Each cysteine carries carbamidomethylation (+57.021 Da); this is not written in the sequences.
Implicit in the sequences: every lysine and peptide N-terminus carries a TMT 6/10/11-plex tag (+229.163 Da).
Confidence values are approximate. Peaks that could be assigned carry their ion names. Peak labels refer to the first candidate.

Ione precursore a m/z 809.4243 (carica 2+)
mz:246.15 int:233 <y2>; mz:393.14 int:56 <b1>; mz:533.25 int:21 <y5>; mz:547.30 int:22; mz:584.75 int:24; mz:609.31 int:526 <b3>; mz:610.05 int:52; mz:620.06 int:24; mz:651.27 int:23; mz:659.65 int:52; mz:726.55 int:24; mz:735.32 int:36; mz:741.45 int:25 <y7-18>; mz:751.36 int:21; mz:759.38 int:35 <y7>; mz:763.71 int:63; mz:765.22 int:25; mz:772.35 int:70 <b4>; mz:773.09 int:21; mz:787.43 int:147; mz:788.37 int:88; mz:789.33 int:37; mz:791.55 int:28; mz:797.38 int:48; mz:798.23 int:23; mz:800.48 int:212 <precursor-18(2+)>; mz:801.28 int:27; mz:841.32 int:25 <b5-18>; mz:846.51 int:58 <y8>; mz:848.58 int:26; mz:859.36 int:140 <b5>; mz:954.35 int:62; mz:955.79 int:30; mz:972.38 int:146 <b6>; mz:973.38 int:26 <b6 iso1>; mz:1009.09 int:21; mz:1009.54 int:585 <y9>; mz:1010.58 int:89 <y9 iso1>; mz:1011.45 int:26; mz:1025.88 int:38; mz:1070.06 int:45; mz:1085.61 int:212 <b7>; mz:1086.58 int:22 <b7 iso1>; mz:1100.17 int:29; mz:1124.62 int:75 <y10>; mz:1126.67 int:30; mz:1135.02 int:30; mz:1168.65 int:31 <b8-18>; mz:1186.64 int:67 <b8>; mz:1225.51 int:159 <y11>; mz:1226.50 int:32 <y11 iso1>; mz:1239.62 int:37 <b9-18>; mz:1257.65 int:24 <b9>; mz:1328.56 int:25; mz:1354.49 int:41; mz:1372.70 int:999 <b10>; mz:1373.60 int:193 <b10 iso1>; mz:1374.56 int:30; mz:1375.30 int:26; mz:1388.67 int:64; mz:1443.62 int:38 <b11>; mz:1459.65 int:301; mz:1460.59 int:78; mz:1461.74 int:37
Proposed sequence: YTDYSLLTADAR
Conf.: secure, 99%
Calculated monoisotopic mass: 1616.8249 Da; Mass error: +5.7 ppm; Backbone bonds with an ion: 11 of 11; Protein match: Polyphosphate kinase (ppk, P0A7B2); Termini: one end was not made by the enzyme

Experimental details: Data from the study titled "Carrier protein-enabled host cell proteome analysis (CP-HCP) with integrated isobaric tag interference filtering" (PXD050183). The sample analysed here came from Escherichia coli. Proteins were digested with trypsin. Spectra were acquired by CID fragmentation; the instrument was Orbitrap Fusion. Fragments were measured at unit resolution, so match them within 0.5 m/z.